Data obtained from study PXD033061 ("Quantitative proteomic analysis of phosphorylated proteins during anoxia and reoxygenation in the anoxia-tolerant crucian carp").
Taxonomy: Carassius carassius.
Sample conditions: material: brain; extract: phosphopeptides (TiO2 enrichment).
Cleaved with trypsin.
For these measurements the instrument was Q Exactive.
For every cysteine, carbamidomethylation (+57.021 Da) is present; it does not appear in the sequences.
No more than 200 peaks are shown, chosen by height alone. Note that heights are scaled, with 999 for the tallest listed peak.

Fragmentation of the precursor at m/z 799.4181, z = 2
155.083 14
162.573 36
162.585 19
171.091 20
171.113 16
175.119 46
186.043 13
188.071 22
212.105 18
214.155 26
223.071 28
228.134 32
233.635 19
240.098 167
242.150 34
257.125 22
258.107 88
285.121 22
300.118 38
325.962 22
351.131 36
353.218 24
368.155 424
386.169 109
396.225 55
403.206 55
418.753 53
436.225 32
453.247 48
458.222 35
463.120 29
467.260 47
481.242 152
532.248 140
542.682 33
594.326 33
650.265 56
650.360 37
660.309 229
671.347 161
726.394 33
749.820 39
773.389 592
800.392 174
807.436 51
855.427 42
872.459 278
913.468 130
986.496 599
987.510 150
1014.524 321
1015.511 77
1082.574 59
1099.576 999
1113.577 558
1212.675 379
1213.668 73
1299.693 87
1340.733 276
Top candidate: EQQILNVLQENNR (confident, 99%)
Bonds covered: 10 of 12 | Order not shown by the fragments: E1-Q2
Fragment ions: 1099.576 [y9], 986.496 [y8], 773.389 [y6], 368.155 [b3-H2O], 1212.675 [y10], 872.459 [y7], 1340.733 [y11], 660.309 [y5], 240.098 [b2-H2O], 481.242 [b4-H2O], 532.248 [y4], 386.169 [b3], 258.107 [b2], 1082.574 [y9-NH3], 403.206 [y3], 807.436 [b7-H2O], 175.119 [y1], 855.427 [y7-NH3], 242.150 [QI internal], 594.326 [b5-H2O], 726.394 [y12-NH3++], 228.134 [LN internal], 214.155 [QI-CO internal], 257.125 [QQ internal]